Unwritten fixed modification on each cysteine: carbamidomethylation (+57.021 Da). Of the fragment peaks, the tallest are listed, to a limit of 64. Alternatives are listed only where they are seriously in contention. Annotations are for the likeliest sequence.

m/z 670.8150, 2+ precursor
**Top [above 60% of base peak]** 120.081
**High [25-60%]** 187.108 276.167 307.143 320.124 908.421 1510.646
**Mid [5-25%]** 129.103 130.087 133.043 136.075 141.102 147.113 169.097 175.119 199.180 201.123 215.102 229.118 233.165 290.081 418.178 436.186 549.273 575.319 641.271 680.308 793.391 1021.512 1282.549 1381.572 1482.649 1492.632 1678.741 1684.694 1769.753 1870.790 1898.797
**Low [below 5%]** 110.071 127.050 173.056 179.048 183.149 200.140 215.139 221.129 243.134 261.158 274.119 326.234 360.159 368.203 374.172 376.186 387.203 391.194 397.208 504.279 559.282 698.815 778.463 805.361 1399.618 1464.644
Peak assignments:
ion	m/z
y1 +K	147.113
y2 +C	307.143
y3 +E	436.186
y4 +L	549.273
y5 +M	680.308
y6 +L	793.391
y7 +D	908.421
y8 +L	1021.512
b2 +GD	173.056
b3 +F	320.124
y1-H2O	129.103
y1-NH3	130.087
y3-H2O	418.178
internal LD-CO	201.123
internal LE-CO	215.139
internal LD	229.118
internal FL-CO	233.165
internal LE	243.134
internal FL	261.158
internal EC	290.081
internal DLM	360.159
internal MLE	374.172
internal DFL	376.186
F immonium	120.081
C(cam) immonium	133.043
Best hit: GDFLDLMLECK [uncertain]; or GDFIDLMLECK [uncertain]
I/L variants: identical fragment masses.

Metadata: Organisms in this study: Spodoptera frugiperda and Trichoplusia ni. The sample: strain: Sf21; material: cells; extract: tryptic peptides, high pH reversed-phase prefractionated; method: MaxQuant Andromeda peak list, HCD FTMS. Peptides were produced with trypsin as the protease. Peaks come from MaxQuant's processed lists, in which most multiply charged fragments are given as 1+.